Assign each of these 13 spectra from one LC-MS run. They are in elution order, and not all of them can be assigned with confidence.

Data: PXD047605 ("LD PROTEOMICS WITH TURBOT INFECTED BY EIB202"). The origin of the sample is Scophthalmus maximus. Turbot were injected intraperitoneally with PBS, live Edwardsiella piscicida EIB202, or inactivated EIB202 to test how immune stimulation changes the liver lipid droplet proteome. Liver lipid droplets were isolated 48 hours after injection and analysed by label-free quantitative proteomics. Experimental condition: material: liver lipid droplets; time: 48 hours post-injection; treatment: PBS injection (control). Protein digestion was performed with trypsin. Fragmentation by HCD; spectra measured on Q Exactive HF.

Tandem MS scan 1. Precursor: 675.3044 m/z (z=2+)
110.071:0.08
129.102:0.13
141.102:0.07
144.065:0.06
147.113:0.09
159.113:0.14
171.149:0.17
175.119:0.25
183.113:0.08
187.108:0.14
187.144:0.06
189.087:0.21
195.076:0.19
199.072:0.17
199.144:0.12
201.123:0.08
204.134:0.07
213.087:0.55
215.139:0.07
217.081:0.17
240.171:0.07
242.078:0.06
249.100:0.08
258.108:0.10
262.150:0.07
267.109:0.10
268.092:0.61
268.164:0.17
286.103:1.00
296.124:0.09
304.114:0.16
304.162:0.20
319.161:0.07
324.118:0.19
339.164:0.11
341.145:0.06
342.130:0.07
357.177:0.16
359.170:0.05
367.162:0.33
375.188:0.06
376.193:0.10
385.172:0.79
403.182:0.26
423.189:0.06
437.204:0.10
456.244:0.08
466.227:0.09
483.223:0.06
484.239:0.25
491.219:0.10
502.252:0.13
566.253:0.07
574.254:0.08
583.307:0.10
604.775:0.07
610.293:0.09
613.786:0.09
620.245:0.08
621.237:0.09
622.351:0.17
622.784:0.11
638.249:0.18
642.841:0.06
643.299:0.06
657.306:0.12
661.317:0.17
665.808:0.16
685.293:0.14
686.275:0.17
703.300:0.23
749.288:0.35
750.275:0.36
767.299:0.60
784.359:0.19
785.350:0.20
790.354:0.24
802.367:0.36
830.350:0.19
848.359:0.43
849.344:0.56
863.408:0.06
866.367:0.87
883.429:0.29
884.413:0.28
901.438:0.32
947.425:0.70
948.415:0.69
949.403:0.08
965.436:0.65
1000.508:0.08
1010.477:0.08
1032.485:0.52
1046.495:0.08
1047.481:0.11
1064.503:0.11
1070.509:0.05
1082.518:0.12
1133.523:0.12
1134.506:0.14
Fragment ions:
175.12: y1
262.15: y2
376.19: y3
491.22: y4
638.25: y5
767.30: y6
866.37: y7
965.44: y8
483.22: y8++
1064.50: y9
1133.52: y10
217.08: b2
286.10: b3
385.17: b4
484.24: b5
583.31: b6
359.17: y3-NH3
574.25: y5-CH4SO
620.25: y5-H2O
703.30: y6-CH4SO
749.29: y6-H2O
750.28: y6-NH3
802.37: y7-CH4SO
848.36: y7-H2O
849.34: y7-NH3
901.44: y8-CH4SO
947.43: y8-H2O
948.42: y8-NH3
1000.51: y9-CH4SO
1046.50: y9-H2O
1047.48: y9-NH3
199.07: b2-H2O
268.09: b3-H2O
367.16: b4-H2O
466.23: b5-H2O
189.09: a2
258.11: a3
357.18: a4
456.24: a5
643.30: prec-CH4SO++
171.15: internal VV-CO
199.14: internal VV
268.16: internal S(-18.01)VV
Potential peptides:
1. DTS(-18.01)VVVEM(+15.99)DNSR 80%

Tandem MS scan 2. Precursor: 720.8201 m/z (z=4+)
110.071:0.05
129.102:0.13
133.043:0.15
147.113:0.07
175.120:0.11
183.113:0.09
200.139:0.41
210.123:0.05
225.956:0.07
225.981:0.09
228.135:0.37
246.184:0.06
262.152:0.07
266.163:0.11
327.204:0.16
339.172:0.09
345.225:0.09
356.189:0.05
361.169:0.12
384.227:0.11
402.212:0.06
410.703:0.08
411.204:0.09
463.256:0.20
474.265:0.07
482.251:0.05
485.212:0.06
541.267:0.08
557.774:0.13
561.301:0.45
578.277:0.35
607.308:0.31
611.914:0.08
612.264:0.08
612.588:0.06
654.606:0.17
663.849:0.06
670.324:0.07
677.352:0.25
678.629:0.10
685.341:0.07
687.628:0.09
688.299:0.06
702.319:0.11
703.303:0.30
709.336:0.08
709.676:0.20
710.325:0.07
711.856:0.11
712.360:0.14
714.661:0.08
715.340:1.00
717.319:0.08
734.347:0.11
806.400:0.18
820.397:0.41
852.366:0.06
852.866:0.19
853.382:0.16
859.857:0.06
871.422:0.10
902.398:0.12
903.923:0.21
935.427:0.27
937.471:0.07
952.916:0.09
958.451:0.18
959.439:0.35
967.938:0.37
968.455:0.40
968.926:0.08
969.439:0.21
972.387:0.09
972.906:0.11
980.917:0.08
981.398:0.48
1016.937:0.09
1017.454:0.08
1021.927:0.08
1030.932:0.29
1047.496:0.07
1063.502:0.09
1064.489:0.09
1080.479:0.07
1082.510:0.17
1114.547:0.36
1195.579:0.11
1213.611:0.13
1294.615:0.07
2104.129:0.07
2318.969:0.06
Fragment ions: no ion series assigned
Potential peptides: no peptide assigned

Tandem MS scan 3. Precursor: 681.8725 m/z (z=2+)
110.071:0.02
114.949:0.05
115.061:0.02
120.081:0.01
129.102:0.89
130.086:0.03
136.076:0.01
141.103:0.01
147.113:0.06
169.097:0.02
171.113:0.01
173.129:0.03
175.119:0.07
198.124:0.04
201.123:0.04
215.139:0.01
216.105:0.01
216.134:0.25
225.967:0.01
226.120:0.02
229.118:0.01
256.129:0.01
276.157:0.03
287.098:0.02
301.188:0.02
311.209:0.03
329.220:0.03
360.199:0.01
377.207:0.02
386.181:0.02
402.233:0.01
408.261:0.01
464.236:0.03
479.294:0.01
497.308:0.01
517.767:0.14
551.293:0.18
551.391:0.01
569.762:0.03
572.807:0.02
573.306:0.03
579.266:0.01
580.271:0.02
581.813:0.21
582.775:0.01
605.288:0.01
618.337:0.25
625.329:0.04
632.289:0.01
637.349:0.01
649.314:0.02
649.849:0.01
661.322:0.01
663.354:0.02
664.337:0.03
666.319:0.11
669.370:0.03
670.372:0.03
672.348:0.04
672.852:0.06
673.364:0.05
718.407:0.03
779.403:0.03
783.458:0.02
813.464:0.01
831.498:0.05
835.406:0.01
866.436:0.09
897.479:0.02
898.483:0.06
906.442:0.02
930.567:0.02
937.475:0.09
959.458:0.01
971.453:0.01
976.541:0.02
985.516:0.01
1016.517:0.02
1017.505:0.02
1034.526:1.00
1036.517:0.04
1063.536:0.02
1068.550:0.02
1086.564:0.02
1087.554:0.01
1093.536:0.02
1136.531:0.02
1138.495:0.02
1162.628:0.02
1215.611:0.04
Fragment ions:
175.12: y1
551.29: y4
666.32: y5
779.40: y6
866.44: y7
937.48: y8
1034.53: y9
517.77: y9++
1162.63: y10
581.81: y10++
625.33: y11++
201.12: b2
329.22: b3
497.31: b5
1016.52: y9-H2O
1017.51: y9-NH3
572.81: y10-H2O++
573.31: y10-NH3++
311.21: b3-H2O
408.26: b4-H2O
479.29: b5-H2O
173.13: a2
673.36: prec-NH3++
141.10: internal PA-CO
169.10: internal PA
198.12: internal SK-H2O
216.13: internal SK
229.12: internal LN(+0.98)
256.13: internal PAS
136.08: immonium Y
Potential peptides:
1. LSKPASLN(+0.98)NYVR 98%
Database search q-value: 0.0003

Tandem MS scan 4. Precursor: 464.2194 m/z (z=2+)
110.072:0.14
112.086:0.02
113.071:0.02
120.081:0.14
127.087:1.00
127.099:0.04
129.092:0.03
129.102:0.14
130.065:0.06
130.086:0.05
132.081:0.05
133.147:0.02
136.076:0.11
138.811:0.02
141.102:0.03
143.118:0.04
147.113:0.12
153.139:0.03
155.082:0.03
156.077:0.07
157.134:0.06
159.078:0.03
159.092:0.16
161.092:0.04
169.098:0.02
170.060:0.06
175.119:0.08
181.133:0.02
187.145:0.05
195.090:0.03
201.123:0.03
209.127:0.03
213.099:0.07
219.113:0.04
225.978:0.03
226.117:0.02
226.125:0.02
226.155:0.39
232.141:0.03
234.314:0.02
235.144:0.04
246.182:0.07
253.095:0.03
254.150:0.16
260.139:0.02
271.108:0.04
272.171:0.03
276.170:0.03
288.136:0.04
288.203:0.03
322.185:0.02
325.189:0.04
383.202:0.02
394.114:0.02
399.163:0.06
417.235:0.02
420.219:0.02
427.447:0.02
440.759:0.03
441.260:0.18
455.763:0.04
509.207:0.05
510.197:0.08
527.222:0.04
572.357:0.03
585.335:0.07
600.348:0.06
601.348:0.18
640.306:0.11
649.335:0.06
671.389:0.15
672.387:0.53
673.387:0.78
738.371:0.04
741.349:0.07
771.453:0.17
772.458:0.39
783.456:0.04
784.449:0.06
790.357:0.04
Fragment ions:
156.08: y1
213.10: y2
399.16: y4
527.22: y5
640.31: y6
741.35: y7
288.14: b2
195.09: y2-H2O
509.21: y5-H2O
510.20: y5-NH3
260.14: a2
110.07: immonium H
159.09: immonium W
Potential peptides:
1. WTIQGEGH 90%
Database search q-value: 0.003

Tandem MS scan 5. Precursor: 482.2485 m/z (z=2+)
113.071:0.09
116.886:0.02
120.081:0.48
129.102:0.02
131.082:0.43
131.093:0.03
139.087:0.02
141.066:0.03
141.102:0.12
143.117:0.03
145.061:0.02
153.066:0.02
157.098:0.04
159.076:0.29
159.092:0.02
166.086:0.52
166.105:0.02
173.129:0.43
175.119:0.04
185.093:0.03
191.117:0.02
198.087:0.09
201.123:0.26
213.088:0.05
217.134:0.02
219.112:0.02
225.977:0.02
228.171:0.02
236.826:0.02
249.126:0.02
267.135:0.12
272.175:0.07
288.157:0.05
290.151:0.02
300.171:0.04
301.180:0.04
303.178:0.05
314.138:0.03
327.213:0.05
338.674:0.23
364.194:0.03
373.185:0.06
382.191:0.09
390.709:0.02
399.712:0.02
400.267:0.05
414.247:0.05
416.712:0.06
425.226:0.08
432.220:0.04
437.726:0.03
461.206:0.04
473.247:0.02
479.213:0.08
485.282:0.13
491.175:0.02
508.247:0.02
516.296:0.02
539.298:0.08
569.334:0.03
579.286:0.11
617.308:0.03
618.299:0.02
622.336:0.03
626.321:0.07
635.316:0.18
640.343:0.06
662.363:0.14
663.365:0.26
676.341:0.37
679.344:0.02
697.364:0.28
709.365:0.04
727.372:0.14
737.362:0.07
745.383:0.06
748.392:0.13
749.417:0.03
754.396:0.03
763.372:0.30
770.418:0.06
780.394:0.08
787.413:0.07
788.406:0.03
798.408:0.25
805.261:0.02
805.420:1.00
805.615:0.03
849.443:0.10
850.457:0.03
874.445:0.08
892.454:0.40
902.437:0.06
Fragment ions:
166.09: y1
267.14: y2
479.21: y4
635.32: y5
748.39: y6
805.42: y7
892.45: y8
159.08: b2
485.28: b5
697.36: b7
798.41: b8
399.71: b8++
249.13: y2-H2O
461.21: y4-H2O
617.31: y5-H2O
787.41: y7-H2O
874.45: y8-H2O
437.73: y8-H2O++
141.07: b2-H2O
198.09: b3-H2O
679.34: b7-H2O
780.39: b8-H2O
390.71: b8-H2O++
131.08: a2
770.42: a8
473.25: prec-H2O++
145.06: internal SG
185.09: internal PD-CO
213.09: internal PD
327.21: internal GLR
414.25: internal SGLR
120.08: immonium F
Potential peptides:
1. ASGLRPDTF 99%
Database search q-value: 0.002

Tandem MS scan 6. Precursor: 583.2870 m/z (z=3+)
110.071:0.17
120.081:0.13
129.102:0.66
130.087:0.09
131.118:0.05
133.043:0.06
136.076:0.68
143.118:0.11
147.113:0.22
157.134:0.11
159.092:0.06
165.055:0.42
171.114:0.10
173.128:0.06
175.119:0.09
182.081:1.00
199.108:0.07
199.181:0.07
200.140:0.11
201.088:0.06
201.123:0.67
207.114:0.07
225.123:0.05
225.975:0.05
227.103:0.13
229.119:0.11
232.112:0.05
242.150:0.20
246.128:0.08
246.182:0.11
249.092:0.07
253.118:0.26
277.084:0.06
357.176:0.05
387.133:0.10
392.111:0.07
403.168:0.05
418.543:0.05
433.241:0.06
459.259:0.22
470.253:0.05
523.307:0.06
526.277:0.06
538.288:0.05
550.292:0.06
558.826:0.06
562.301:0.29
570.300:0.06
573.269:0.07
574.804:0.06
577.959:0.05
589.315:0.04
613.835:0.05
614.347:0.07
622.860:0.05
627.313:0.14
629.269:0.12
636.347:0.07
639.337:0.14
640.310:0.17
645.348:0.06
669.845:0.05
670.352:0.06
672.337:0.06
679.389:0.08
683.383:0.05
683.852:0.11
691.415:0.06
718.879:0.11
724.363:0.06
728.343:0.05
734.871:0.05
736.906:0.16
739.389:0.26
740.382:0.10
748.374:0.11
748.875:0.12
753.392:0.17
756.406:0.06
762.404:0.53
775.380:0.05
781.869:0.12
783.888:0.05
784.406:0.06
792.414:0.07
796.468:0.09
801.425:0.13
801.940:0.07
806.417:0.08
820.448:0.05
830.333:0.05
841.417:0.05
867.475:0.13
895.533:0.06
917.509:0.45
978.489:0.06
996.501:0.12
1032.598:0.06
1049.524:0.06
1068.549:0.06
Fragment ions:
182.08: y1
253.12: y2
242.15: b2
526.28: b4
640.31: b5
739.39: b6
867.48: b7
627.31: b10++
683.85: b11++
748.37: b12++
783.89: b13++
225.12: b2-NH3
538.29: b9-H2O++
775.38: b13-NH3++
387.13: internal PEC(+57.02)
403.17: internal EC(+57.02)L
110.07: immonium H
120.08: immonium F
133.04: immonium C(cam)
136.08: immonium Y
748.88: b12++ isotope
Potential peptides:
1. IQFHNVKPEC(+57.02)LEAY 99%
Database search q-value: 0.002

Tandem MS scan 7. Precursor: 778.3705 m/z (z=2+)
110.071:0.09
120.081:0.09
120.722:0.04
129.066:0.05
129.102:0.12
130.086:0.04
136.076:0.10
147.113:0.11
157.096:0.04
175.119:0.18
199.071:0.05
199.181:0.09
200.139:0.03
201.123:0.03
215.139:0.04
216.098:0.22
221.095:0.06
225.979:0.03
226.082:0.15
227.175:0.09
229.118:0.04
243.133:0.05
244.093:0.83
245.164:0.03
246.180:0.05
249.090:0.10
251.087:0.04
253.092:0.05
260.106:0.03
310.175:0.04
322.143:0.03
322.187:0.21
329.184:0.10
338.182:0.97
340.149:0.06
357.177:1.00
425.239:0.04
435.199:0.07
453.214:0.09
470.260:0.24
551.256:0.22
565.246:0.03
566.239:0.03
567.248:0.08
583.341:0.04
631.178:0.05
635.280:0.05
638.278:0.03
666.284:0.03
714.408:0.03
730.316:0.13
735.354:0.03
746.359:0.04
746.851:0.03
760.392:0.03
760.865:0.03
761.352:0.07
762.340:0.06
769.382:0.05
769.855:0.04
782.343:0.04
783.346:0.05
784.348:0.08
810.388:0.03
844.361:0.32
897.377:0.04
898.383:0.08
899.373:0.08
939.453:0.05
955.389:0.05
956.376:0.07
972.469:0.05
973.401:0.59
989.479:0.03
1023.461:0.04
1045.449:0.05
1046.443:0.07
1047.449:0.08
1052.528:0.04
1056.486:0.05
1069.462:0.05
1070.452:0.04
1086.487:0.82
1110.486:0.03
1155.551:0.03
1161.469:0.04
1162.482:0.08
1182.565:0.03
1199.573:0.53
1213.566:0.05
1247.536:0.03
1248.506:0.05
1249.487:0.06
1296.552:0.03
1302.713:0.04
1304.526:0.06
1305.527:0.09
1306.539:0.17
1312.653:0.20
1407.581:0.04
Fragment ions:
175.12: y1
338.18: y2
453.21: y3
567.25: y4
730.32: y5
844.36: y6
973.40: y7
1086.49: y8
1199.57: y9
1312.65: y10
244.09: b2
357.18: b3
470.26: b4
583.34: b5
435.20: y3-H2O
955.39: y7-H2O
956.38: y7-NH3
1069.46: y8-NH3
226.08: b2-H2O
340.15: b3-NH3
972.47: b8-NH3
216.10: a2
329.18: a3
769.86: prec-NH3++
199.18: internal LL-CO
215.14: internal EL-CO
227.18: internal LL
243.13: internal EL
136.08: immonium Y
Potential peptides:
1. NELLLENYNN(+0.98)YR 95%
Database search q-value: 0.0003

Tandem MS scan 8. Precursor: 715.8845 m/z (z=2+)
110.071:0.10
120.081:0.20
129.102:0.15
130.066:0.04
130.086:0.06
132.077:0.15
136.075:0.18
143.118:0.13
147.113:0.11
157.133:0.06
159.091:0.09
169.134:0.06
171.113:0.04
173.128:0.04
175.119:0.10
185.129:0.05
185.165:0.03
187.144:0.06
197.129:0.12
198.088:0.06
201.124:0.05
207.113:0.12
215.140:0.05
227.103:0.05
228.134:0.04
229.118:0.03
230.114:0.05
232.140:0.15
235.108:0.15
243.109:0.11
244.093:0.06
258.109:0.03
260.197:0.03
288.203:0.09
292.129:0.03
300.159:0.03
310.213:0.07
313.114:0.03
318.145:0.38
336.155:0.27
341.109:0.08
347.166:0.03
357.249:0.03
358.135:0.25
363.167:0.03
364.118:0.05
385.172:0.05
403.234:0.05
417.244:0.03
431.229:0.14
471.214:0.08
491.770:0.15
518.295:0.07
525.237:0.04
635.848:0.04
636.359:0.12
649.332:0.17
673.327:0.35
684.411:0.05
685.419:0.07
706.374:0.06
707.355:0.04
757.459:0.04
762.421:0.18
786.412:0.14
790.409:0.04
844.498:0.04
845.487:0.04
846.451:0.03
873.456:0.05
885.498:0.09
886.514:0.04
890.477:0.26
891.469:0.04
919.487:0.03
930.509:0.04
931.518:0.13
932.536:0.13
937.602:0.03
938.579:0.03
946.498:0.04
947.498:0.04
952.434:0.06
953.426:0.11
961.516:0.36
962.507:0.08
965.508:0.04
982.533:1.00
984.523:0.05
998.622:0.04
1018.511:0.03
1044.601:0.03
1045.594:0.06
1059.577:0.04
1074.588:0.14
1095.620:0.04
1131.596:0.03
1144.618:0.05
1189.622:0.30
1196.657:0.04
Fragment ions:
175.12: y1
232.14: y2
347.17: y3
673.33: y6
786.41: y7
982.53: y9
491.77: y9++
1095.62: y10
1196.66: y11
235.11: b2
336.16: b3
965.51: y9-NH3
318.15: b3-H2O
431.23: b4-H2O
207.11: a2
310.21: internal LPV
120.08: immonium F
Potential peptides:
1. SFTLPVLPTQN(+0.98)GR 98%
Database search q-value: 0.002
Taxon: Scophthalmus maximus

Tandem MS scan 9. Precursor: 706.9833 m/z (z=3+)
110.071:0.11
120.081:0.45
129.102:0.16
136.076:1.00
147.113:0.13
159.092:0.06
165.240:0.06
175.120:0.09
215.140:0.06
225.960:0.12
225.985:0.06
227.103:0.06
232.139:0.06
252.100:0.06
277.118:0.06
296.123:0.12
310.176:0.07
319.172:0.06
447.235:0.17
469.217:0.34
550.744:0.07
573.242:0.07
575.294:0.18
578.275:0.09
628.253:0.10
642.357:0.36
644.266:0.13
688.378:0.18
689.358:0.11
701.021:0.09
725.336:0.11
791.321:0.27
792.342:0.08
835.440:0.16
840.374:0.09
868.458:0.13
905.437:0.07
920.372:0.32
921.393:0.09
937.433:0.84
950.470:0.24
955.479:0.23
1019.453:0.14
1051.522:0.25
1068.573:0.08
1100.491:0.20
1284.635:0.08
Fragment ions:
147.11: y1
310.18: y2
447.24: y3
578.28: y4
725.34: y5
840.37: y6
937.43: y7
469.22: y7++
1100.49: y8
550.74: y8++
573.24: b6
644.27: b7
920.37: b9
1019.45: b10
129.10: y1-H2O
252.10: b3-H2O
277.12: internal FE
628.25: internal PDFMH
791.32: internal PDFMHY
110.07: immonium H
120.08: immonium F
136.08: immonium Y
Potential peptides:
1. N(+0.98)GPM(+15.99)GVAFEVYPDFMHYK 95%
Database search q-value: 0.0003

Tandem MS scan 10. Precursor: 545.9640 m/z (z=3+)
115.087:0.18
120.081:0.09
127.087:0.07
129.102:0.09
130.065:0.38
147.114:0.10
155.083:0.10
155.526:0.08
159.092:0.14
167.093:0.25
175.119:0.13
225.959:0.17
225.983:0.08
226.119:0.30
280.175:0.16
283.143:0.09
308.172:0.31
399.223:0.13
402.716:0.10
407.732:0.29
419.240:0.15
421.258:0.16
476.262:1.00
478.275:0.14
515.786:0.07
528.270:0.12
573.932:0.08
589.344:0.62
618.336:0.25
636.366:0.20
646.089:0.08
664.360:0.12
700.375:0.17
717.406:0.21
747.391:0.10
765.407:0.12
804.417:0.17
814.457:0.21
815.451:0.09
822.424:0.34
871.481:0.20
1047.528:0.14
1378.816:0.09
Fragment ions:
175.12: y1
419.24: y3
476.26: y4
589.34: y5
717.41: y6
814.46: y7
407.73: y7++
871.48: y8
308.17: b2
421.26: b3
478.28: b4
664.36: b5
765.41: b6
822.42: b7
1047.53: b9
700.38: y6-NH3
399.22: y7-NH3++
747.39: b6-H2O
804.42: b7-H2O
402.72: b7-H2O++
167.09: a1
280.18: a2
636.37: a5
127.09: internal GP-CO
155.08: internal GP
226.12: internal PQ
283.14: internal GPQ
120.08: immonium F
159.09: immonium W
Potential peptides:
1. H(+57.02)LLGWTGPQIGPFR 40%
2. (+57.02)-HLLGWTGPQIGPFR 30%
Same sequence; the site is what is uncertain.

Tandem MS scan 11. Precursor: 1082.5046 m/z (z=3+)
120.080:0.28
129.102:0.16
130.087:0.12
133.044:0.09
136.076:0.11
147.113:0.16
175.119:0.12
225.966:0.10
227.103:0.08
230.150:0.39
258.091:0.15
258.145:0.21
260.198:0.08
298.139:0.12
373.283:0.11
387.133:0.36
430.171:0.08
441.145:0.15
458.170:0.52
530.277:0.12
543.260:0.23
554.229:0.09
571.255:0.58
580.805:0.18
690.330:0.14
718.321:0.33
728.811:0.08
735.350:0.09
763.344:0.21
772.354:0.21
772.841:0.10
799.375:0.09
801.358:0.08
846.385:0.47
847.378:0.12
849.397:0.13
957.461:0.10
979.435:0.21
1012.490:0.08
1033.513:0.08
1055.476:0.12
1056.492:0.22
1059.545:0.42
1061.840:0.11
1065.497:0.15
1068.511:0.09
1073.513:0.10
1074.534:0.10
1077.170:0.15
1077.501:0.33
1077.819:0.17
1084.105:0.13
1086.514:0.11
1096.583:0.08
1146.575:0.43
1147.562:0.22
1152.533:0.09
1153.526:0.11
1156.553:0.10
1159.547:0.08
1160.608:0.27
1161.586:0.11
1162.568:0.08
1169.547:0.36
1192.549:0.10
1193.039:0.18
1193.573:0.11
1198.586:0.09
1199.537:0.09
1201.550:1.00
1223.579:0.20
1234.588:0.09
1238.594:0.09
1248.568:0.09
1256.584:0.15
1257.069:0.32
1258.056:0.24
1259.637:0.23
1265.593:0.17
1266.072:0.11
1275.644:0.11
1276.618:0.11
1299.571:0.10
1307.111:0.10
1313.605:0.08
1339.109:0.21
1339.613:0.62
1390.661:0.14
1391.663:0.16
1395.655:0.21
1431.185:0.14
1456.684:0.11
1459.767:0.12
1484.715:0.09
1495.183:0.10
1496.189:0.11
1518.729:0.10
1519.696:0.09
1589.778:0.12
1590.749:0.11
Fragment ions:
147.11: y1
260.20: y2
373.28: y3
1160.61: y9
580.81: y9++
1275.64: y10
1390.66: y11
1518.73: y12
1589.78: y13
258.15: b2
772.35: b6
1055.48: b8
1156.55: b9
129.10: y1-H2O
130.09: y1-NH3
1307.11: y22-NH3++
763.34: b13-H2O++
230.15: a2
1391.66: y11 isotope
Potential peptides:
1. (+57.02)-TVNEDRPWTGQDSLAQDDPEM(+15.99)WDLLLK 35%

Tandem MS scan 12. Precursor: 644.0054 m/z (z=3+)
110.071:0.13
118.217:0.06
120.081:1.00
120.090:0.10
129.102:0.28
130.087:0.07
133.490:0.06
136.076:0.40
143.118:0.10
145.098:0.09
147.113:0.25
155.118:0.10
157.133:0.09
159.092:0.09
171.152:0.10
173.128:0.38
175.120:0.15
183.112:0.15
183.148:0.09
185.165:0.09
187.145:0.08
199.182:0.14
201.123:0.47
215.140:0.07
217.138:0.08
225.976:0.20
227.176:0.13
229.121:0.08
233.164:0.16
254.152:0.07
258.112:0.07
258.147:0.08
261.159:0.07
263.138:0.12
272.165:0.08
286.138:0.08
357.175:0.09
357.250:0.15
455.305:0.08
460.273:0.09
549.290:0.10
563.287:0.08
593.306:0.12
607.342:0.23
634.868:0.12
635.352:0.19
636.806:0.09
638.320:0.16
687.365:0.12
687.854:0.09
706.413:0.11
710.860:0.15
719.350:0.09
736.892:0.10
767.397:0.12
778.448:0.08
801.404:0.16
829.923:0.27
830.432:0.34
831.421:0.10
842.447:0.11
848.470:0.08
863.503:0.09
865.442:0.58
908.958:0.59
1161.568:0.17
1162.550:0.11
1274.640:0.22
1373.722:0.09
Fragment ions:
147.11: y1
460.27: y4
607.34: y5
706.41: y6
1161.57: y11
1274.64: y12
1373.72: y13
687.37: y13++
736.89: y14++
801.40: y15++
829.92: y16++
865.44: y17++
908.96: y18++
201.12: b2
272.17: b3
129.10: y1-H2O
130.09: y1-NH3
258.15: y2-H2O
183.11: b2-H2O
254.15: b3-H2O
173.13: a2
638.32: prec-NH3+++
229.12: internal EV
286.14: internal GEV
357.18: internal AGEV
120.08: immonium F
830.43: y16++ isotope
Potential peptides:
1. LSAGEVVIGDGGFVFALEK, carrying a sodium ion in place of a proton (+21.982 Da) at an undetermined site 90%

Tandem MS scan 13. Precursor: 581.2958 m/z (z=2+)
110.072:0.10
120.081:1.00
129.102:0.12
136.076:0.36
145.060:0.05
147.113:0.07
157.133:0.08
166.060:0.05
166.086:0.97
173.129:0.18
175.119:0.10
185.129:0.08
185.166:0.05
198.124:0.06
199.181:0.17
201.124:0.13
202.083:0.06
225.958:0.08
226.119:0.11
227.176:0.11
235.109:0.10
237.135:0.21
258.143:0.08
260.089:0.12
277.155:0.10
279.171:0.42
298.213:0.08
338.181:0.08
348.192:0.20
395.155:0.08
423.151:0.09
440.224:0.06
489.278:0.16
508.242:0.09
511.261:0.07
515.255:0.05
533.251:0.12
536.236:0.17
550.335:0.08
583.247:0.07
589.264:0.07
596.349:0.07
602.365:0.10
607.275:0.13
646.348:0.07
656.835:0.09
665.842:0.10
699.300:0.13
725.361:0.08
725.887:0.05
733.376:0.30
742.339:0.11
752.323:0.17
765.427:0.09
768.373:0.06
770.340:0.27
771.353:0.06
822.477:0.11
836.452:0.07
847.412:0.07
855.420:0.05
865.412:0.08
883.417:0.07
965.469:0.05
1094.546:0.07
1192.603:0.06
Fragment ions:
166.09: y1
279.17: y2
145.06: b2
260.09: b3
423.15: b4
536.24: b5
699.30: b6
770.34: b7
883.42: b8
752.32: b7-H2O
865.41: b8-H2O
395.16: a4
508.24: a5
742.34: a7
855.42: a8
157.13: internal AL-CO
185.13: internal AL
199.18: internal LL-CO
227.18: internal LL
235.11: internal YA
277.16: internal YL
298.21: internal ALL
348.19: internal LYA
120.08: immonium F
136.08: immonium Y
Potential peptides:
1. SGDYLYALLF 99%
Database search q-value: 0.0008